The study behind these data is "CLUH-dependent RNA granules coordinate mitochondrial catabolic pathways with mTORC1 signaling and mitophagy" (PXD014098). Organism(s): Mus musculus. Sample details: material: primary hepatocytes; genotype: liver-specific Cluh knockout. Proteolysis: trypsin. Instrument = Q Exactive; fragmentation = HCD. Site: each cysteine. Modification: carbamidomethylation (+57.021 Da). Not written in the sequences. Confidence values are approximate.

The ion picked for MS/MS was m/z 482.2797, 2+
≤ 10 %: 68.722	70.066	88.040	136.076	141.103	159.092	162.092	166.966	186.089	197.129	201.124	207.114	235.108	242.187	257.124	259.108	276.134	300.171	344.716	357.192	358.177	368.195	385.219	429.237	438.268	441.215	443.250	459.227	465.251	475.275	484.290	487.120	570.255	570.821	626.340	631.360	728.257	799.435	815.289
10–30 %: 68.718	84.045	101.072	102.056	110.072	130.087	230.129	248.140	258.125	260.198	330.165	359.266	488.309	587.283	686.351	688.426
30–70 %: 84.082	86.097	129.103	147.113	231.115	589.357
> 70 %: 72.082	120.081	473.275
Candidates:
1. QFVTEVIK, almost certain
Modifications: none; Elemental formula: C45H74N10O13; Monoisotopic mass: 962.5437 Da; Precursor mass error: +1.2 ppm; Cleavages seen: 6 of 7; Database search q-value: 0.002; Source protein: Carbamoyl-phosphate synthase [ammonia], mitochondrial (Cps1, Q8C196); Position in protein: 490-497; Protein's organism: Mus musculus
Fragment matches: 72.08 is imm V; 84.05 is imm E-18; 84.08 is imm K-17; 86.10 is imm L/I; 101.07 is a1; 102.06 is imm E; 120.08 is imm F; 129.10 is y1-18; 130.09 is y1-17; 147.11 is y1; 201.12 is VT internal; 242.19 is y2-18; 248.14 is a2; 258.13 is b2-18; 259.11 is b2-17; 260.20 is y2; 276.13 is b2; 330.17 is VTE internal; 344.72 is y6^2; 357.19 is b3-18; 358.18 is b3-17; 359.27 is y3; 429.24 is VTEV internal; 443.25 is TEVI internal; 459.23 is b4-17; 473.28 is precursor-18^2; 488.31 is y4; 587.28 is b5-18; 589.36 is y5; 686.35 is b6-18; 688.43 is y6; 799.44 is b7-18